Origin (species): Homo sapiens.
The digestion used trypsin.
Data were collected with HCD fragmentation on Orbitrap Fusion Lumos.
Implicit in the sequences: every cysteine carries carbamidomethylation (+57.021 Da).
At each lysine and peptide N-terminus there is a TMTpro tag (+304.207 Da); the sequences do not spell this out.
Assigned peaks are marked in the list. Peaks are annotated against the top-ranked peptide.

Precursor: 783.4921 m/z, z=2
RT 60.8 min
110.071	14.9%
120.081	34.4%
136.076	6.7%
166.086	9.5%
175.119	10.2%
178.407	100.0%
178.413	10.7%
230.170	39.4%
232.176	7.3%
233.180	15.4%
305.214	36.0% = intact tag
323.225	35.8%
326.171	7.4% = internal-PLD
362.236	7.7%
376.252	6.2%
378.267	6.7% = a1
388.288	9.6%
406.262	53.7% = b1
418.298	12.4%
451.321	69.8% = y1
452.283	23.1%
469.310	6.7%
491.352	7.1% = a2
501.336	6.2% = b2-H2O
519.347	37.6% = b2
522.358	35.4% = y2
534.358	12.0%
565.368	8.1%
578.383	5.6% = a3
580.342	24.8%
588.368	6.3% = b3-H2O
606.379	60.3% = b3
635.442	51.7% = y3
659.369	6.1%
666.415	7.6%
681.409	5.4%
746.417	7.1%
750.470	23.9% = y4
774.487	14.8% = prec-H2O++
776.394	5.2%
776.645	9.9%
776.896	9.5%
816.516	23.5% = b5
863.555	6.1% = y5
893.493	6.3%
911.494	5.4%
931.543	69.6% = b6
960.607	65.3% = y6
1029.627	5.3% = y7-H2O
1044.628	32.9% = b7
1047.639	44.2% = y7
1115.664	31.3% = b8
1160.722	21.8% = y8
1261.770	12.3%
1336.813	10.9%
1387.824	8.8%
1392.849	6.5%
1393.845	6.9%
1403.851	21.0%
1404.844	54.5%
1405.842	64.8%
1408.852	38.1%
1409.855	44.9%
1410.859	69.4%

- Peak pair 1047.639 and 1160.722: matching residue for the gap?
  Here the gap is 113.083, a match for leucine or isoleucine (L/I) with its residue mass of 113.084.

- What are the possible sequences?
  TISPLDLAK
Probability correct: 99%
Could also be: none

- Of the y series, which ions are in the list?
  y1, y2, y3, y4, y5, y6, y7 and y8.

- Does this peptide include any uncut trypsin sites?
  Missed cleavages: none.

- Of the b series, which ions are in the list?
  b1, b2, b3, b5, b6, b7 and b8.

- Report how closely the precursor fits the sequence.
  The error is +0.7 ppm relative to the theoretical m/z of 783.4915.